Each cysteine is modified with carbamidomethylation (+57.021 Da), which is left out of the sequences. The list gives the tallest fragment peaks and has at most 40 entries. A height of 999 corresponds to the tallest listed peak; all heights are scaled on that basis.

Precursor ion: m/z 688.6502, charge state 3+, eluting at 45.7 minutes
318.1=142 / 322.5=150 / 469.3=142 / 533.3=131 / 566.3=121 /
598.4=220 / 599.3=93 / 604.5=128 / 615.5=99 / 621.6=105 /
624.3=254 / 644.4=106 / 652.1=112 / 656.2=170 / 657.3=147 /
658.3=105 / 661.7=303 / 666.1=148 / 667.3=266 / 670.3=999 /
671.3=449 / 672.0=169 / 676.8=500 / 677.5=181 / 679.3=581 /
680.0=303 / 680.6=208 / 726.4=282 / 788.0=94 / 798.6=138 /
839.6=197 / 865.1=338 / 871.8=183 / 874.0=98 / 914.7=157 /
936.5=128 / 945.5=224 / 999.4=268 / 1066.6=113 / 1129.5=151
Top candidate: M(ox)AVTFIGNNTCIQEM(ox)FR
Match confidence: very strong
PTMs: oxidation on M1 and oxidation on M15 | Chemical formula: C87H138N24O28S3 | Explained intensity: 37% | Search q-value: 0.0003 | Measured neutral mass: 2062.929 Da
Fragment ions: b3+ (318.1) | y3+ (469.3) | b10++ (533.3) | b5+ (566.3) | y4+ (598.4) | y4+ isotope (599.3) | b11-H2O++ (604.5) | b6+ (679.3) | y5+ (726.4) | b14++ (798.6) | y6+ (839.6) | y14-H2O++ (865.1) | y14++ (874.0) | y15-H2O++ (914.7) | b16++ (945.5) | y7+ (999.4)

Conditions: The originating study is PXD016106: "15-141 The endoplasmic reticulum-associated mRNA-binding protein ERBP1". Source species: Trypanosoma brucei. Conditions of this sample: material: bloodstream-form cells, affinity-purified protein complexes; extract: tandem affinity purification eluate. Proteolysis: trypsin. How were the spectra acquired? On LTQ Orbitrap, using CID. MS2 resolution: low (0.5 m/z tolerance).